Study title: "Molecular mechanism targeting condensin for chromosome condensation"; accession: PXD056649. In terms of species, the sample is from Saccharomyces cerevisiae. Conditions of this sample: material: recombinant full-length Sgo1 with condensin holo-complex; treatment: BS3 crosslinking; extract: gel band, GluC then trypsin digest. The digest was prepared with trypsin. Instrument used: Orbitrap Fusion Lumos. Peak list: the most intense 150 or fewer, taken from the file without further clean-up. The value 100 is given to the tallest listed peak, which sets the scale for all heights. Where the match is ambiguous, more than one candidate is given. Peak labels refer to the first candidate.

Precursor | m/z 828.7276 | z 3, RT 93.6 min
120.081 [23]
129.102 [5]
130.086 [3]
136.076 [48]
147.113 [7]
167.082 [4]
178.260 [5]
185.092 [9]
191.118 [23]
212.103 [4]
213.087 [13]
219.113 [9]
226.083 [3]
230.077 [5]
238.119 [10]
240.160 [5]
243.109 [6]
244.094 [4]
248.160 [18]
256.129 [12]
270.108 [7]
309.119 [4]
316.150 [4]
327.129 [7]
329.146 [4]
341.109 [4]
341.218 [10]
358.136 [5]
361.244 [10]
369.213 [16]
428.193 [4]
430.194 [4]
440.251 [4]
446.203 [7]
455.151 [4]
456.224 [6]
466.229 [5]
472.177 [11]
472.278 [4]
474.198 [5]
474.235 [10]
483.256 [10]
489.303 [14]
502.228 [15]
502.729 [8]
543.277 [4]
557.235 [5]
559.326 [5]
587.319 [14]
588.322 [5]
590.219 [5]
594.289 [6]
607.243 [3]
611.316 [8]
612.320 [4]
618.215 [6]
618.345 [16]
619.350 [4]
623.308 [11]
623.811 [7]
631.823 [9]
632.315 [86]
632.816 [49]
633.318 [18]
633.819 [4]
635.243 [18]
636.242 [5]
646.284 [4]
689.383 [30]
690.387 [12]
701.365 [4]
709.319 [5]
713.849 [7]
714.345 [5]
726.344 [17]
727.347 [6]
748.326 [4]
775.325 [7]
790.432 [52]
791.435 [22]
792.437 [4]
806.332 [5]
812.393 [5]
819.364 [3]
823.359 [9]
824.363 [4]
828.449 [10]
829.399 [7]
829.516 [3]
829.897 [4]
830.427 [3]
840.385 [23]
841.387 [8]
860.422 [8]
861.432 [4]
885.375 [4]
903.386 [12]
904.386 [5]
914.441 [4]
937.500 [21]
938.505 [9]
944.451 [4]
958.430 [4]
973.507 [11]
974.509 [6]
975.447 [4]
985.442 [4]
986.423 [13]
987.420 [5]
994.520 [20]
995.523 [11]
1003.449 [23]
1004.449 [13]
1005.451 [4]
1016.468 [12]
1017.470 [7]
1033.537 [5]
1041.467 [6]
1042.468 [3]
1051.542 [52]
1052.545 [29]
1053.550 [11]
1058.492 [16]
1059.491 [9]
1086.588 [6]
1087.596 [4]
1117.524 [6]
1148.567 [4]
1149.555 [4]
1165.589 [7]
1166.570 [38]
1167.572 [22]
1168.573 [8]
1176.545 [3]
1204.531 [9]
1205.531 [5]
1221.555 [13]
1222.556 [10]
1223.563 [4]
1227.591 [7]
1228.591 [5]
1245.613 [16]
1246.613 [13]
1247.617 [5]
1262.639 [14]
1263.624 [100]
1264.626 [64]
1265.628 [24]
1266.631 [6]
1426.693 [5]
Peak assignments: 147.113 is y1, 248.160 is y2, 361.244 is y3, 489.303 is y4, 618.345 is y5, 689.383 is y6, 790.432 is y7, 937.500 is y8, 994.520 is y9, 1051.542 is y10, 1166.570 is y11, 1263.624 is y12, 632.315 is y12++, 1426.693 is y13, 713.849 is y13++, 219.113 is b2, 474.235 is b5, 587.319 is b6, 701.365 is b7, 944.451 is b9, 1058.492 is b10, 1221.555 is b11, 129.102 is y1-H2O, 130.086 is y1-NH3, 472.278 is y4-NH3, 1033.537 is y10-H2O, 1148.567 is y11-H2O, 1245.613 is y12-H2O, 623.308 is y12-H2O++, 456.224 is b5-H2O, 812.393 is b8-NH3, 1041.467 is b10-NH3, 1204.531 is b11-NH3, 191.118 is a2, 559.326 is a6, 167.082 is int(PS-H2O), 185.092 is int(PS), 213.087 is int(PN(deam)), 230.077 is int(DN), 238.119 is int(PSA-H2O), 243.109 is int(NQ), 244.094 is int(QD), 256.129 is int(PSA), 270.108 is int(PN(deam)G), 327.129 is int(PN(deam)GG), 329.146 is int(AEQ), 358.136 is int(NQD), 369.213 is int(PSAI), 430.194 is int(TAEQ), 472.177 is int(NQDN), 474.198 is int(PN(deam)GGF), 483.256 is int(PSAIN), 611.316 is int(PSAINQ), 120.081 is immonium F, 136.076 is immonium Y, 588.322 is b6 isotope, 612.320 is int(PSAINQ) isotope, 619.350 is y5 isotope, 623.811 is y12-H2O++ isotope, 632.816 is y12++ isotope, 633.318 is y12++ 2nd isotope, 633.819 is y12++ 3rd isotope, 690.387 is y6 isotope, 714.345 is y13++ isotope, 791.435 is y7 isotope, 792.437 is y7 2nd isotope, 938.505 is y8 isotope, 995.523 is y9 isotope, 1042.468 is b10-NH3 isotope, 1052.545 is y10 isotope, 1053.550 is y10 2nd isotope, 1059.491 is b10 isotope, 1167.572 is y11 isotope, 1168.573 is y11 2nd isotope, 1205.531 is b11-NH3 isotope, 1222.556 is b11 isotope, 1223.563 is b11 2nd isotope, 1246.613 is y12-H2O isotope, 1247.617 is y12-H2O 2nd isotope, 1264.626 is y12 isotope, 1265.628 is y12 2nd isotope, 1266.631 is y12 3rd isotope
Assignment: AFPSAINQDNYPN(deam)GGFTAEQITK
Conf.: firm, 98%
Close rivals: none
Modified residues: deamidation on N13; Precursor mass error: +0.2 ppm; Intensity explained: 72%; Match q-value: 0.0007; From protein: Glutamyl endopeptidase (sspA, P0C1U8); Location: 133-155; Observed mass: 2483.161 Da; Order taken from the database: A1-F2, P3-A5, Q8-D9